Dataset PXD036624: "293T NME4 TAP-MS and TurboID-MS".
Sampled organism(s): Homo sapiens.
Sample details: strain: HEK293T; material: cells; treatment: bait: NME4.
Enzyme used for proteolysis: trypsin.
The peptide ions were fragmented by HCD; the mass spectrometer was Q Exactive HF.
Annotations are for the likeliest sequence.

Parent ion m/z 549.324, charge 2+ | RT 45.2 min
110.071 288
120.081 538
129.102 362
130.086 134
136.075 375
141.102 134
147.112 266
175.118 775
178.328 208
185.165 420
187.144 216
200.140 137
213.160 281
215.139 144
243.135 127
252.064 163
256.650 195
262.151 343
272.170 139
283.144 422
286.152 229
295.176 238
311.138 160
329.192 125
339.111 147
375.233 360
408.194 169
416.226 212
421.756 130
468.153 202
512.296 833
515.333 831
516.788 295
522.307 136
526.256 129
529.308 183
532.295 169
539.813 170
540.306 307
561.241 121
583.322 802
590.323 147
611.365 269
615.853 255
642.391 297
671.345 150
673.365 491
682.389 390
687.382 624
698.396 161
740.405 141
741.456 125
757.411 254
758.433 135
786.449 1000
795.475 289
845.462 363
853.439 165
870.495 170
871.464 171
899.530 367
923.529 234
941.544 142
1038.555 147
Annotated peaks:
175.12	y1
515.33	y4
687.38	y6
786.45	y7
899.53	y8
583.32	b5
682.39	b6
795.48	b7
923.53	b8
286.15	y2-NH3
295.18	b2-NH3
Call: (ac)-RLVGDVIQR (0.85)
Modifications: acetylation on the N-terminus; Chemical formula: C47H84N16O14; Monoisotopic mass: 1096.6353 Da; Matched intensity: 32%; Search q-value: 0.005; Protein: Nucleoside diphosphate kinase, mitochondrial (NME4, O00746); Organism: Homo sapiens; Neutral mass: 1096.633 Da